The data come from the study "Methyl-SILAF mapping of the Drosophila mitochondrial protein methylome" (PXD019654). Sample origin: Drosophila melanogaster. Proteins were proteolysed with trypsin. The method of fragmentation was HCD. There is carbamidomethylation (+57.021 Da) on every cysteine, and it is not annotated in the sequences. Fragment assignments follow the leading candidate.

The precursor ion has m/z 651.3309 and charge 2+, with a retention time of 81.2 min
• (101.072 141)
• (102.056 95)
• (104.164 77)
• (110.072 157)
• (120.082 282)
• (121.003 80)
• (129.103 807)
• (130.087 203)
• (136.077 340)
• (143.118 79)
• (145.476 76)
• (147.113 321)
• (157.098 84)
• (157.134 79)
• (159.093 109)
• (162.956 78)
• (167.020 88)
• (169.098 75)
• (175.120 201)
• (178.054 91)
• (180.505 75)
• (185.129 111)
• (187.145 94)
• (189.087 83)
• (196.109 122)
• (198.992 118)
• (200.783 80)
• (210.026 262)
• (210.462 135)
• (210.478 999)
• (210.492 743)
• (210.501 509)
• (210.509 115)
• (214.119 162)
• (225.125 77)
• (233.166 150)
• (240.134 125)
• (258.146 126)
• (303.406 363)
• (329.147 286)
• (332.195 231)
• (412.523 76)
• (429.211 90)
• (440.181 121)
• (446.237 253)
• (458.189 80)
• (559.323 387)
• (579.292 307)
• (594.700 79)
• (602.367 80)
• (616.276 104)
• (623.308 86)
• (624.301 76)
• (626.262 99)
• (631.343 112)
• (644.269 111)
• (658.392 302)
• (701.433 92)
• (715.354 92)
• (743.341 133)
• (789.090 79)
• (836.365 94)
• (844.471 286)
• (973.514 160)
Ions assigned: 147.113 y1, 332.195 y3, 446.237 y4, 559.323 y5, 658.392 y6, 844.471 y7, 973.514 y8, 157.098 b1, 214.119 b2, 329.147 b3, 458.189 b4, 644.269 b5, 743.341 b6, 130.087 y1-NH3, 258.146 y2-NH3, 429.211 y4-NH3, 196.109 b2-H2O, 440.181 b4-H2O, 626.262 b5-H2O, 129.103 a1, 616.276 a5, 101.072 imm. Q, 102.056 imm. E, 159.093 imm. W
Possible sequences:
  [Formyl]-KGDEWVINGQK (confidence 0.80)
  K[Formyl]GDEWVINGQK (confidence 0.05)
Too few site-determining ions to place the modification firmly.
Protein's organism: Drosophila melanogaster
Measured neutral mass: 1300.647 Da